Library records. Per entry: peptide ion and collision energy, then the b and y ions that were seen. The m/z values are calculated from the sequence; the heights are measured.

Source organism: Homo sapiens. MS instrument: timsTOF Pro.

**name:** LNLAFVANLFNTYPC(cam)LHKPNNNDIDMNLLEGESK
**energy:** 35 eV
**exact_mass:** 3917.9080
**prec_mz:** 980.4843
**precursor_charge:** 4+
m/z (Th),intensity,label
228.13,999,b2+
412.26,944,b4+
420.21,689,y4+
549.25,558,y5+
559.32,262,b5+
658.39,344,b6+
662.34,482,y6+
729.43,269,b7+
956.56,496,b9+
1020.50,62,y9+
1135.53,227,y10+
1164.60,523,b20++
1219.58,661,y21++

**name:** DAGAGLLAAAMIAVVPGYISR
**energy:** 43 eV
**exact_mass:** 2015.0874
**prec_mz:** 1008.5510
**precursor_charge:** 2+
m/z (Th),intensity,label
372.15,616,b5+
485.24,522,b6+
595.32,494,y5+
598.32,139,b7+
669.36,466,b8+
692.37,716,y6+
740.39,633,b9+
791.44,721,y7+
811.43,638,b10+
890.51,999,y8+
942.47,122,b11+
961.55,439,y9+
1055.56,222,b12+
1074.63,305,y10+
1126.59,594,b13+
1205.67,105,y11+
1225.66,594,b14+
1276.71,599,y12+
1324.73,239,b15+
1347.75,222,y13+

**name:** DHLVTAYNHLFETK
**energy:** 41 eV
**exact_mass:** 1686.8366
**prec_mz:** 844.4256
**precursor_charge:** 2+
m/z (Th),intensity,label
366.18,999,b3+
377.20,423,y3+
465.25,532,b4+
524.27,65,y4+
774.41,369,y6+
800.39,114,b7+
914.44,402,b8+
1051.52,337,y8+
1122.56,299,y9+
1223.61,271,y10+
1322.67,456,y11+
1435.76,282,y12+

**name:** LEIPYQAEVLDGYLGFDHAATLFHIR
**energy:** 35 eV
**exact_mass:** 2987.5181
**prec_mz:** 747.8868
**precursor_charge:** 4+
m/z (Th),intensity,label
243.13,513,b2+
288.20,547,y2+
356.22,705,b3+
453.27,554,b4+
533.30,397,y9++
572.33,705,y4+
590.81,657,y10++
616.33,438,b5+
664.35,739,y11++
685.41,999,y5+
692.86,958,y12++
744.39,807,b6+
749.40,540,y13++
815.43,212,b7+
830.93,718,y14++
857.50,424,y7+
859.44,582,y15++
916.96,739,y16++
928.54,458,y8+
944.47,753,b8+
973.50,705,y17++
1023.03,773,y18++
1043.54,431,b9+
1065.60,164,y9+
1123.07,616,y20++
1156.62,274,b10+
1180.62,226,y10+
1187.10,369,y21++
1327.69,226,y11+
1328.67,130,b12+
1384.71,342,y12+

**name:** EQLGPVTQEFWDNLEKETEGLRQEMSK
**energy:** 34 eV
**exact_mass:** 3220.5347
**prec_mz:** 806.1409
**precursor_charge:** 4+
m/z (Th),intensity,label
234.14,785,y2+
258.11,845,b2+
371.19,615,b3+
474.75,999,y8++
725.38,751,b7+
839.43,871,y14++
853.44,580,b8+
982.48,188,b9+
1047.00,948,y17++
1077.54,563,y9+
1120.54,606,y18++
1185.06,802,y19++
1249.09,606,y20++
1349.14,606,y22++

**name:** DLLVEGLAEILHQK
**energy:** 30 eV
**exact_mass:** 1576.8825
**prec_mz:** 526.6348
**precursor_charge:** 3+
m/z (Th),intensity,label
342.20,754,b3+
412.23,538,y3+
419.74,350,y7++
504.80,549,y9++
525.31,374,y4+
569.32,707,y10++
618.85,713,y11++
627.33,614,b6+
638.40,251,y5+
675.39,614,y12++
767.44,999,y6+
838.48,193,y7+
951.56,339,y8+
1008.58,286,y9+
1137.63,374,y10+

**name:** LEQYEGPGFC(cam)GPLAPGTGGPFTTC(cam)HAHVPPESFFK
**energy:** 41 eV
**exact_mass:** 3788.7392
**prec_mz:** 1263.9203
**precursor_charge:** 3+
m/z (Th),intensity,label
528.28,681,y4+
534.26,954,b4+
663.30,999,b5+
720.32,556,b6+
851.43,897,y7+
1021.46,760,b9+
1335.57,818,b12+
1470.17,954,b28++
1564.23,431,y30++

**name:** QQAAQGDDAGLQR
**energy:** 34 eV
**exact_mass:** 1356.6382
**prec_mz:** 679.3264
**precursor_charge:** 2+
m/z (Th),intensity,label
257.12,822,b2+
328.16,693,b3+
399.20,749,b4+
544.32,999,y5+
659.35,572,y6+
774.37,733,y7+
831.40,290,y8+
959.45,322,y9+
1030.49,596,y10+
1101.53,677,y11+

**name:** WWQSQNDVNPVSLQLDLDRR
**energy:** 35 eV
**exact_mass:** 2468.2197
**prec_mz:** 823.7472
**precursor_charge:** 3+
m/z (Th),intensity,label
501.22,668,b3+
559.33,602,y4+
656.37,496,y11++
713.39,715,y12++
716.32,271,b5+
762.93,476,y13++
877.46,655,y15++
985.01,999,y17++
1049.04,582,y18++
1115.62,324,y9+
1148.06,496,b19++
1354.62,536,b11+

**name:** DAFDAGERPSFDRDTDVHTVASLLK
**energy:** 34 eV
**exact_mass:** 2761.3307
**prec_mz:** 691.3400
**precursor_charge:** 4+
m/z (Th),intensity,label
373.28,262,y3+
460.31,701,y4+
484.30,678,y9++
531.35,583,y5+
592.34,333,y11++
630.42,476,y6+
706.27,339,b7+
731.47,238,y7+
732.83,256,b13++
790.34,648,b14++
862.37,452,b8+
868.53,303,y8+
898.38,999,b16++
947.91,523,b17++
1195.54,523,b22++

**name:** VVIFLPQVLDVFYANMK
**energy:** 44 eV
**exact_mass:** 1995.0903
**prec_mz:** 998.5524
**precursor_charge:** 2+
m/z (Th),intensity,label
312.23,999,b3+
392.20,258,y3+
459.30,724,b4+
463.23,152,y4+
572.38,455,b5+
626.30,225,y5+
669.43,584,b6+
797.49,471,b7+
872.43,185,y7+
1009.64,573,b9+
1100.54,140,y9+
1124.67,163,b10+
1327.67,213,y11+
1424.72,500,y12+